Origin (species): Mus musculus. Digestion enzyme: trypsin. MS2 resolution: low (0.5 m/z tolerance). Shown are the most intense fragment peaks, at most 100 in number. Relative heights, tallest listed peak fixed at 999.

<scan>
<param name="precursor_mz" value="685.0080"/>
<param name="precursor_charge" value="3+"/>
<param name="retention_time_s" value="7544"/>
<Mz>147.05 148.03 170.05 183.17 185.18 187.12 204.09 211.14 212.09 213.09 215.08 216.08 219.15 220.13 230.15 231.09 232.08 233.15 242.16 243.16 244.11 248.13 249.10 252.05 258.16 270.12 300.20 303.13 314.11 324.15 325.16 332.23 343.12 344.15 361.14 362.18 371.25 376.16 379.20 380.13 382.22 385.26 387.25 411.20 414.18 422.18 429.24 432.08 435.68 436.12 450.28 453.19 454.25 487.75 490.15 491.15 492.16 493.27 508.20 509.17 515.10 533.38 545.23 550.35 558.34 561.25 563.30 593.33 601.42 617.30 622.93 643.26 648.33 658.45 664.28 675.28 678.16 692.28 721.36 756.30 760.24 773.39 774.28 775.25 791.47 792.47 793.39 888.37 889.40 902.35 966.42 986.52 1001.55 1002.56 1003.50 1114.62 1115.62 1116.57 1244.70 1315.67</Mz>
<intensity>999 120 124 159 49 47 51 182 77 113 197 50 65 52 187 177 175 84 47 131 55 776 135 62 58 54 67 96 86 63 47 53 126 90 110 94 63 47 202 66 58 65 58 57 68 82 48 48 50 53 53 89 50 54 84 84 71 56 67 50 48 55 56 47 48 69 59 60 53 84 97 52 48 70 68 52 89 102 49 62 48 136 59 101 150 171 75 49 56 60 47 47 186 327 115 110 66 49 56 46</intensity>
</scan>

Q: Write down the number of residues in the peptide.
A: Residues: 18.

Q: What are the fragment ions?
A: 147.05 -> y1 | 230.15 -> y2-H2O | 242.16 -> b2 | 248.13 -> y2 | 343.12 -> y3-H2O | 361.14 -> y3 | 508.20 -> y4 | 617.30 -> b5 | 721.36 -> y6-H2O | 773.39 -> b7-H2O or b14++ | 791.47 -> b7 | 792.47 -> y7-H2O | 888.37 -> b8 | 1001.55 -> b9 | 1114.62 -> b10 | 1115.62 -> b10 13C

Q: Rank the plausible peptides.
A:
#1 LKQC(+57.02)SSSPLLEAC(+57.02)AFLTQ (prob. 0.99)

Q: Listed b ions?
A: b2, b5, b7, b8, b9 and b10.

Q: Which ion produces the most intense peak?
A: Ion y1 is the peak at m/z 147.05: the last residue (Q), charge 1+.

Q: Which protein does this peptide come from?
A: Lactotransferrin (Ltf, P08071), residues 690 to 707.